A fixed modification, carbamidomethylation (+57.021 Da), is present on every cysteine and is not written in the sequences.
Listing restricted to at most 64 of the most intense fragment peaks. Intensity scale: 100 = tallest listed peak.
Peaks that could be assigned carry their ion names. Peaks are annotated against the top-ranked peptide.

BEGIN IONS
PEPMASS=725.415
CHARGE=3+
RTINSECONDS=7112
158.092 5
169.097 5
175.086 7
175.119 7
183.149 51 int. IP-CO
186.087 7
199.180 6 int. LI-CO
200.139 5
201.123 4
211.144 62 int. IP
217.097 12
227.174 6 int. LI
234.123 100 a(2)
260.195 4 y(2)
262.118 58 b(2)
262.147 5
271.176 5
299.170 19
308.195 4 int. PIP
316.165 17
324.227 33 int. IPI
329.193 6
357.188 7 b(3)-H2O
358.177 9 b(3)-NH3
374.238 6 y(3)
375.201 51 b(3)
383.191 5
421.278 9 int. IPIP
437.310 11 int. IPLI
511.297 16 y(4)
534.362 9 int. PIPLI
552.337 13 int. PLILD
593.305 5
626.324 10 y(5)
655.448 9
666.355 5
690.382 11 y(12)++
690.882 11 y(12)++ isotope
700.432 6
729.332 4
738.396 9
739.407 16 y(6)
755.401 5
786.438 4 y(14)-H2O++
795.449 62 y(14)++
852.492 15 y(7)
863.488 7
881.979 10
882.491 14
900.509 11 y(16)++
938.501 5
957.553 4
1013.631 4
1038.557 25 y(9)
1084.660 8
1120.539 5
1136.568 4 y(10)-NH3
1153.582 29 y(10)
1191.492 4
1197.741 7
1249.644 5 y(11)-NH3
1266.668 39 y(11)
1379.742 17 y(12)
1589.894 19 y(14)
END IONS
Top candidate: NFIPIPLILDGEILDHNLK
Conf.: 99%
Chemical formula: C102H164N24O28
Monoisotopic mass: 2173.2147 Da
Bond coverage: 13 of 18
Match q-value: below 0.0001
Protein's organism: Bacillus atrophaeus
Observed mass: 2173.223 Da

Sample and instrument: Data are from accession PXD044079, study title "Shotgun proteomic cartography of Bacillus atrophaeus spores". The sample was taken from Bacillus atrophaeus ATCC 9372. Proteins were digested with trypsin. Measured on Q Exactive HF.